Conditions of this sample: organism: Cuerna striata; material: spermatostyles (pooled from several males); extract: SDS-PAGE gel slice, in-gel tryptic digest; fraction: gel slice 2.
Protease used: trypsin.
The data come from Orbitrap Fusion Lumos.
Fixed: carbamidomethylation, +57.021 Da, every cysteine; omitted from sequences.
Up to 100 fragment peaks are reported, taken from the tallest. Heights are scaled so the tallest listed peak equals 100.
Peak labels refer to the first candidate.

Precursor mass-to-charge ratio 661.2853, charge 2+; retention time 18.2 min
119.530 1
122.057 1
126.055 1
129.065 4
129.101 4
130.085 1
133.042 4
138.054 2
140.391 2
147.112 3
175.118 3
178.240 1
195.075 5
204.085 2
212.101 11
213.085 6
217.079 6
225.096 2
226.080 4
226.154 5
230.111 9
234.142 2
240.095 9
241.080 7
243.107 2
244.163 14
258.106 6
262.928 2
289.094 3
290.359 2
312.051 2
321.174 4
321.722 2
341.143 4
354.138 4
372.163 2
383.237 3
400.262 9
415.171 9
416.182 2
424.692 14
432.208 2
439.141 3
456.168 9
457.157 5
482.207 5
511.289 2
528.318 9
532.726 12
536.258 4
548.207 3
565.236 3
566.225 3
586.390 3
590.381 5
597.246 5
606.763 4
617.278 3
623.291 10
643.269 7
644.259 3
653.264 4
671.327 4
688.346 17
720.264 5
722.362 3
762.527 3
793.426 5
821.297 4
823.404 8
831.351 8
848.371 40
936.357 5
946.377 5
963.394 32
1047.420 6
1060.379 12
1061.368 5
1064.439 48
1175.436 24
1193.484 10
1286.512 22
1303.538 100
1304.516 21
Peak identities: 147.112 = y1 +K, 244.163 = y2 +P, 400.262 = y3 +R, 528.318 = y4 +Q, 688.346 = y5 +C, 848.371 = y6 +C, 424.692 = y6++, 963.394 = y7 +D, 482.207 = y7++, 1064.439 = y8 +T, 532.726 = y8++, 1193.484 = y9 +E, 597.246 = y9++, 258.106 = b2 +QE, 1175.436 = b9, 129.101 = y1-H2O, 130.085 = y1-NH3, 226.154 = y2-H2O, 383.237 = y3-NH3, 511.289 = y4-NH3, 671.327 = y5-NH3, 831.351 = y6-NH3, 416.182 = y6-NH3++, 946.377 = y7-NH3, 1047.420 = y8-NH3, 240.095 = b2-H2O, 241.080 = b2-NH3, 341.143 = b3-H2O, 456.168 = b4-H2O, 457.157 = b4-NH3, 1060.379 = b8-H2O, 1061.368 = b8-NH3, 230.111 = a2, 217.079 = internal TD, 289.094 = internal CQ, 133.042 = immonium C(cam)
Best match: QETDCCQRPK (confidence 99%)
Mods: only the fixed ones
Formula: C50H84N18O20S2
Theoretical neutral mass: 1320.5551 Da
Explained intensity: 54%
Stretches of unproven order: none